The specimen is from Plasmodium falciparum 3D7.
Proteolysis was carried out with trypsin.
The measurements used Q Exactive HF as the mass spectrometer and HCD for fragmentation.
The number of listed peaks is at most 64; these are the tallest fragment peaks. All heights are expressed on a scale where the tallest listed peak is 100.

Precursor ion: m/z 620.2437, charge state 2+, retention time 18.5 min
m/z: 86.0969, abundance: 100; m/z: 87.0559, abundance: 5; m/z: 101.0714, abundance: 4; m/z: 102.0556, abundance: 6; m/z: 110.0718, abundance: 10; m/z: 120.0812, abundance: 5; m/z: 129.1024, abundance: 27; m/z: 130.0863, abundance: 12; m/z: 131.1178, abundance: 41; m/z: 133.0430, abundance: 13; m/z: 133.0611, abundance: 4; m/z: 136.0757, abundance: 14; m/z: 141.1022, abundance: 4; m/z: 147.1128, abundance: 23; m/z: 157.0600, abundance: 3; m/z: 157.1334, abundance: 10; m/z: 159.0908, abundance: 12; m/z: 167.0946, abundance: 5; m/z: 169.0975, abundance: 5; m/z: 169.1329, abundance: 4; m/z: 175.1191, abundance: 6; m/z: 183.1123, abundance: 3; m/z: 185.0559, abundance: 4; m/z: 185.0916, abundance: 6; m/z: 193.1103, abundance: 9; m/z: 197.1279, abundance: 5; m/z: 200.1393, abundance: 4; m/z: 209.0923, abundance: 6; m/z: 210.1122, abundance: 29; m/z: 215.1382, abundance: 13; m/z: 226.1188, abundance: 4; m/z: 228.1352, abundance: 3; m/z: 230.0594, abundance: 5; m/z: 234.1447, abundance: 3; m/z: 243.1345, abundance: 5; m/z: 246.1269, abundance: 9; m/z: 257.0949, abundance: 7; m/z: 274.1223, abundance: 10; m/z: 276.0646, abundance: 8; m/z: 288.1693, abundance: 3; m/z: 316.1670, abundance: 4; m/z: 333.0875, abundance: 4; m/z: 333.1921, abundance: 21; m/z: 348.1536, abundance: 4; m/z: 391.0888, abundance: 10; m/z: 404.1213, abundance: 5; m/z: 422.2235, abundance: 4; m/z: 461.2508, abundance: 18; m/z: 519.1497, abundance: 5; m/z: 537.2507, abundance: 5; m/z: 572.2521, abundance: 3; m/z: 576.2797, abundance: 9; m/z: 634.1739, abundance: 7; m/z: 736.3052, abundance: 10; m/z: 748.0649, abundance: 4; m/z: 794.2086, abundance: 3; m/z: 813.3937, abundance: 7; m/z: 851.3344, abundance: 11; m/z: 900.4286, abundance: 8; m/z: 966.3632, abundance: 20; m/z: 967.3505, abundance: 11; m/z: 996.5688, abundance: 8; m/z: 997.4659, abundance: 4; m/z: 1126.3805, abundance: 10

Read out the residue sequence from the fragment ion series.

Given a precursor m/z of 620.2437 and a charge of 2+, the neutral mass equals 1238.473 Da.

From a start of water plus a proton (19.018), the y ions read from the C-terminal end:
y1 147.1128: +128.0950 = K
y2 333.1921: +186.0793 = W
y ion 461.2508: +128.0587 = possibly Q, or A + G
y ion 576.2797: +115.0289 = D
y ion 736.3052: +160.0255 = C(+57.02)
y ion 851.3344: +115.0292 = D
y ion 966.3632: +115.0288 = D
The whole peptide (MH+) lies 273.12 above the last y ion, matching possibly C(+57.02) + L/I, or S + W

These steps get as far as (273.12 Da)DDC(+57.02)D(128.0587 Da)WK, leaving the gaps open.

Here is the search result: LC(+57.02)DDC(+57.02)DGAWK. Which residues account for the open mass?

The gap of 273.12 is LC(+57.02), calculated 273.115.
The gap of 128.0587 is GA, calculated 128.059.
Calculated mass 1238.470 Da; observed 1238.473 Da.

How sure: almost certain, 99%
Fragment ions:
86.0969	immonium L/I
129.1024	y1-H2O
130.0863	y1-NH3
133.0430	immonium C(cam)
147.1128	y1
159.0908	immonium W
246.1269	a2
274.1223	b2
276.0646	internal-C(+57.02)D
316.1670	y2-NH3
333.0875	internal-C(+57.02)DG
333.1921	y2
391.0888	internal-C(+57.02)DD
404.1213	internal-C(+57.02)DGA
461.2508	y4
576.2797	y5
736.3052	y6
851.3344	y7
966.3632	y8